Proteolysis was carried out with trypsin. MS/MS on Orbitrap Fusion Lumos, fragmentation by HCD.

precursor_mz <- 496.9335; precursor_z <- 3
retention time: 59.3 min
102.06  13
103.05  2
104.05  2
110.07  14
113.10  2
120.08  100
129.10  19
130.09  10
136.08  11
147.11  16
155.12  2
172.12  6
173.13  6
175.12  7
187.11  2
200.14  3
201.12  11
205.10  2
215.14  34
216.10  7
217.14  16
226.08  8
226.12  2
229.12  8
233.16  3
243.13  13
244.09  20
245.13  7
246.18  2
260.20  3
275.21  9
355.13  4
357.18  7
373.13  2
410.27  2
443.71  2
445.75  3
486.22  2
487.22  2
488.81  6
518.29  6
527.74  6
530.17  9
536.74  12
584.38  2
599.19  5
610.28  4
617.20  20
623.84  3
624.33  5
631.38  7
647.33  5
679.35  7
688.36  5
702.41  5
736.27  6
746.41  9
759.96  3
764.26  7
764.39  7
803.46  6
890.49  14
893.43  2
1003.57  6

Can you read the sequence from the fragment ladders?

The precursor sits at m/z 496.9335 with charge 3+, so the neutral mass is 1487.779 Da.

y ions: C-terminus first, starting mass water plus a proton (19.018):
y1 147.11: +128.09 = K
y2 275.21: +128.10 = K
y4 518.29: +243.08 = a gap (could be D + Q, or E + N, in either order)
y5 631.38: +113.09 = L/I
y6 702.41: +71.03 = A
y7 803.46: +101.05 = T
y8 890.49: +87.03 = S
y9 1003.57: +113.08 = L/I
From: last y ion; to: whole peptide (MH+); difference: 485.22 = a gap, left open

b ladder (N-terminus first), start = proton (1.007):
b2 243.13: +242.12 = a gap (could be E + L/I, or K + N, in either order)
b3 357.18: +114.05 = N
b4 486.22: +129.04 = E

What the steps support is [242.12]NELSTAL[243.08]KK; they leave the rest open. L is written for L/I.

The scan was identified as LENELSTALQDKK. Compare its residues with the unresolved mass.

LE accounts for the 242.12 gap (calc. 242.127).
QD accounts for the 243.08 gap (calc. 243.086).
Total: 1487.783 Da calculated, 1487.779 Da from the precursor.

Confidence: almost certain
Ions assigned:
* 102.06 = immonium E
* 129.10 = y1-H2O
* 130.09 = y1-NH3
* 147.11 = y1
* 187.11 = y3-NH3++
* 215.14 = a2
* 243.13 = b2
* 275.21 = y2
* 355.13 = internal-ENE-H2O
* 357.18 = b3
* 373.13 = internal-ENE
* 445.75 = y8++
* 486.22 = b4
* 518.29 = y4
* 623.84 = y11++
* 631.38 = y5
* 679.35 = y12-H2O++
* 688.36 = y12++
* 702.41 = y6
* 803.46 = y7
* 890.49 = y8
* 1003.57 = y9